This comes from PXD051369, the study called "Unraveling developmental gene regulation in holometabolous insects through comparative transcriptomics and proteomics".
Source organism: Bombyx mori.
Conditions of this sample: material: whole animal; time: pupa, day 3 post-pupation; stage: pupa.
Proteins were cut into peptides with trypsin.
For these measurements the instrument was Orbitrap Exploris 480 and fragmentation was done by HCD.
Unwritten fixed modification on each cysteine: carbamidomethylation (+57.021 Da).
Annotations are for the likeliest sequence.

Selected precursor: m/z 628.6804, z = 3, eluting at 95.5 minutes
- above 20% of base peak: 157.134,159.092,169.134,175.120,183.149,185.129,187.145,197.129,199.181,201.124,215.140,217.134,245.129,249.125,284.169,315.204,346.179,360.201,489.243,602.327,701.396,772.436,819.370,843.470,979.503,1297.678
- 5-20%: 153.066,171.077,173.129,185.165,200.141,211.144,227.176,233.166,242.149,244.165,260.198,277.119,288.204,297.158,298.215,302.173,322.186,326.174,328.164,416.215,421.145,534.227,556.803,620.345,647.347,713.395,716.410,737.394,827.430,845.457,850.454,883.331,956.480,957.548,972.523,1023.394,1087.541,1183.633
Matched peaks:
175.120	y1 +R
360.201	y3 +NA
489.243	y4 +E
602.327	y5 +L
701.396	y6 +V
772.436	y7 +A
843.470	y8 +A
972.523	y9 +E
1087.541	y10 +D
1297.678	y12 +PL
713.395	y13 2+ +K
245.129	b2 +PF
346.179	b3 +T
556.803	b10 2+
1183.633	b11 +A
328.164	b3-H2O
217.134	a2
183.149	internal-PL-CO
187.145	internal-TI-CO
197.129	internal-TI-H2O
211.144	internal-PL
215.140	internal-TI
242.149	internal-AAV
249.125	internal-FT
326.174	internal-PLD
Peptide call: PFTIKPLDEAAVLENAR
Probability correct: 99%
PTMs: none | Calculated monoisotopic mass: 1883.0153 Da | Error: +2.2 ppm | Share of listed intensity explained: 53% | Cleavages seen: 13 of 16 | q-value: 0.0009 | Measured neutral mass: 1883.019 Da | Peptide ends: one end was not made by the enzyme